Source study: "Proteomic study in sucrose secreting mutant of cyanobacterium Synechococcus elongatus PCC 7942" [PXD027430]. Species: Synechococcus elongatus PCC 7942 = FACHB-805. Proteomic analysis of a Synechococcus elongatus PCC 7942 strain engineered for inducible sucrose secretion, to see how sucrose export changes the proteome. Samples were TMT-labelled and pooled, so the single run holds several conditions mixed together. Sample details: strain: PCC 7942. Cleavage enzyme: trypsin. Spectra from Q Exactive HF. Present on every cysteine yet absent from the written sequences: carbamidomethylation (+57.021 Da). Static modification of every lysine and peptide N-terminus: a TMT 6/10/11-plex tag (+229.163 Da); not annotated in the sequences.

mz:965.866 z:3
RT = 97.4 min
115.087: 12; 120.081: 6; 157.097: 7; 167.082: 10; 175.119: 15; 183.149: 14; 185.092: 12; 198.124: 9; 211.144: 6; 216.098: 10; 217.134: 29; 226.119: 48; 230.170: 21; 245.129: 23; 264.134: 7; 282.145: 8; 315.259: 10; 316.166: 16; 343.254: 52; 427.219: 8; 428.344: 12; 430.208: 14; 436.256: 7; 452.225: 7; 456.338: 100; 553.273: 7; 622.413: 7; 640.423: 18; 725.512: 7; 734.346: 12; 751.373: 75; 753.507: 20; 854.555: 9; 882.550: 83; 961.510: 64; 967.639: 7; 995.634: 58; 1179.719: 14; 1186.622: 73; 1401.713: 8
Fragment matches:
175.119 y1 +R
452.225 y3 +YN
553.273 y4 +T
751.373 y6 +PT
961.510 y8 +PI
1186.622 y10 +PQ
1401.713 y12 +NT
343.254 b1 +L
456.338 b2 +I
640.423 b4 +PS
753.507 b5 +L
882.550 b6 +E
995.634 b7 +L
1179.719 b9 +PS
734.346 y6-NH3
622.413 b4-H2O
315.259 a1
428.344 a2
725.512 a5
854.555 a6
967.639 a7
157.097 internal PS-CO
167.082 internal PS-H2O
183.149 internal IP-CO
185.092 internal PS
198.124 internal PQ-CO
211.144 internal IP
216.098 internal NT
217.134 internal PF-CO
226.119 internal PQ
245.129 internal PF
264.134 internal PSP-H2O
282.145 internal PSP
316.166 internal PFA
427.219 internal PSLE
430.208 internal PFAN
436.256 internal PQPI
120.081 imm(F)
230.170 tag ion
Rank 1: LIPSLELPSPFANTPQPIPTTYNR
Estimated probability: 99%
Competing matches: n/a
PTMs: only the fixed ones
Formula: C131[13C]4H212N31[15N]O38
Theoretical neutral mass: 2894.5745 Da
Matched intensity: 99%
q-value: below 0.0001
Neutral mass: 2894.576 Da
Order taken from the database: P3-S4, P8-S9, P10-A12, N13-T14, P15-Q16, P17-I18, P19-T20, Y22-N23